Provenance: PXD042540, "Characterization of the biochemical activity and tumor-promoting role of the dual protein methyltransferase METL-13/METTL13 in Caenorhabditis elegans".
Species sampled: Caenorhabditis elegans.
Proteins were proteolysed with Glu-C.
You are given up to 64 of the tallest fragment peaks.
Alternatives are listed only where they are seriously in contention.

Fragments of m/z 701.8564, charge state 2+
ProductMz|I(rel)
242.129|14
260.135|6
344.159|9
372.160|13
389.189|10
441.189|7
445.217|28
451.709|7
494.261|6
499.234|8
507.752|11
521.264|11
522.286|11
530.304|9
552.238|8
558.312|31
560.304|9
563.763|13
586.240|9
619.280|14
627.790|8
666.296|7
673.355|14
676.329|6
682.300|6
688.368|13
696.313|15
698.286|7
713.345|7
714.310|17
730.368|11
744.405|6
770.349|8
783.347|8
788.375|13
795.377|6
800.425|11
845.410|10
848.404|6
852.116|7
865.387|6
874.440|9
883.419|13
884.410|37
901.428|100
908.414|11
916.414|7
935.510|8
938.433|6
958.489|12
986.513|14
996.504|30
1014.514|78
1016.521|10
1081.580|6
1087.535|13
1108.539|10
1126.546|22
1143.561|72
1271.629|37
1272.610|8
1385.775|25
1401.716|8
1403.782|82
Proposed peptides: {"LTTEIDNNIEQI": "confident"}
Order not shown by the fragments: L1-T3
Peak identities: 901.428 [b8], 1014.514 [b9], 1143.561 [b10], 1271.629 [b11], 884.410 [b8-NH3], 558.312 [b5], 996.504 [b9-H2O], 1126.546 [b10-NH3], 673.355 [b6], 883.419 [b8-H2O], 1087.535 [y9], 958.489 [y8], 730.368 [y6], 845.410 [y7], 1272.610 [y11-NH3], 770.349 [b7-NH3], 713.345 [y6-NH3]